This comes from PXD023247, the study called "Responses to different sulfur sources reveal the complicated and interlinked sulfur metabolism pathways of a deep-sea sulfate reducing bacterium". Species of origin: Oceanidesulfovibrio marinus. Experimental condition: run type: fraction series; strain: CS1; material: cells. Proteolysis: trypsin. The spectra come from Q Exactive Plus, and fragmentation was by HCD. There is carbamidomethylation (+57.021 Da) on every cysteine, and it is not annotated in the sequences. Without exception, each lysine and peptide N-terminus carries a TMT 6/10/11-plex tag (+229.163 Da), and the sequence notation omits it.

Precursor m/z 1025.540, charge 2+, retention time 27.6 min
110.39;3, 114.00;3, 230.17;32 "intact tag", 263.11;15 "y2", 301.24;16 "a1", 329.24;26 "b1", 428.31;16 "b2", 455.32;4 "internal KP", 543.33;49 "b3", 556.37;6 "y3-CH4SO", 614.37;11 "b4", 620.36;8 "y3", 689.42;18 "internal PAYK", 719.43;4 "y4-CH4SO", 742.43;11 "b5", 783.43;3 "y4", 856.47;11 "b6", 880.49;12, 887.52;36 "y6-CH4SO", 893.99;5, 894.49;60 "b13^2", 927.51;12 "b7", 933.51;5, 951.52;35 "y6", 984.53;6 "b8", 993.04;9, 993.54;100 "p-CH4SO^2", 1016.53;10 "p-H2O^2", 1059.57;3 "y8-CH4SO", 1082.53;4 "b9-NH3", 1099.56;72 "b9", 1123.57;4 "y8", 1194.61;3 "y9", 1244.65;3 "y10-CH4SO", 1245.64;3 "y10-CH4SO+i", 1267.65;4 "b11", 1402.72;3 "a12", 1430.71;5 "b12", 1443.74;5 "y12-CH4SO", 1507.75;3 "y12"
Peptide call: VVDAQNAGDPAYKPM[Oxidation]
Confidence: 90%
Not ruled out: VVDAQNAGDPAYKP[Oxidation]M [5%]
Localization is not certain.
Calculated monoisotopic mass: 2049.0607 Da; Cleavages seen: 12 of 14; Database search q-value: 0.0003; Protein: Malate synthase G (glcB, A0ABX6NK01); Organism: Oceanidesulfovibrio marinus; Observed mass: 2049.065 Da; Cleavage: one end was not made by the enzyme